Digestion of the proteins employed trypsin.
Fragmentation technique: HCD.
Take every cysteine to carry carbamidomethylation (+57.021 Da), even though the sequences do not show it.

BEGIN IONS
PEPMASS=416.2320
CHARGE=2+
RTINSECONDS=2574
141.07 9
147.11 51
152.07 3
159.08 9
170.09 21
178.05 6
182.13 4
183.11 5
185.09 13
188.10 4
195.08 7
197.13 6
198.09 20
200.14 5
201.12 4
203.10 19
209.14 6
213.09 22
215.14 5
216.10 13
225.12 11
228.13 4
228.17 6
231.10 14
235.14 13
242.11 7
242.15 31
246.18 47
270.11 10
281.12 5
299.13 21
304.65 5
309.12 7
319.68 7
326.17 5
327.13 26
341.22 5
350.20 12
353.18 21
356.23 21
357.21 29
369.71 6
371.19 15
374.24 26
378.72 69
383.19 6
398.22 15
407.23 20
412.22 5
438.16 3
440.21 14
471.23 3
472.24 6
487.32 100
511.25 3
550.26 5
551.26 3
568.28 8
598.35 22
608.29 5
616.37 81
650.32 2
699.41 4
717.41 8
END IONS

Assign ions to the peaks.
141.07 is int(GT-H2O) | 147.11 is y1 | 159.08 is int(GT) | 188.10 is a3 | 198.09 is b3-H2O | 200.14 is int(QV-CO) | 203.10 is int(TE-CO) | 213.09 is int(TE-H2O) | 216.10 is b3 | 228.13 is int(QV) | 228.17 is y2-H2O | 231.10 is int(TE) | 242.15 is int(IQ) | 246.18 is y2 | 327.13 is b4-H2O | 341.22 is int(IQV) | 350.20 is y6-H2O(2+) | 353.18 is int(EIQ-H2O) | 356.23 is y3-H2O | 357.21 is y3-NH3 | 371.19 is int(EIQ) | 374.24 is y3 | 378.72 is y7-H2O(2+) | 407.23 is parent-H2O(2+) | 440.21 is b5-H2O | 472.24 is int(TEIQ) | 487.32 is y4 | 568.28 is b6-H2O | 598.35 is y5-H2O | 616.37 is y5 | 699.41 is y6-H2O | 717.41 is y6

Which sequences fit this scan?
GGTEIQVK 0.99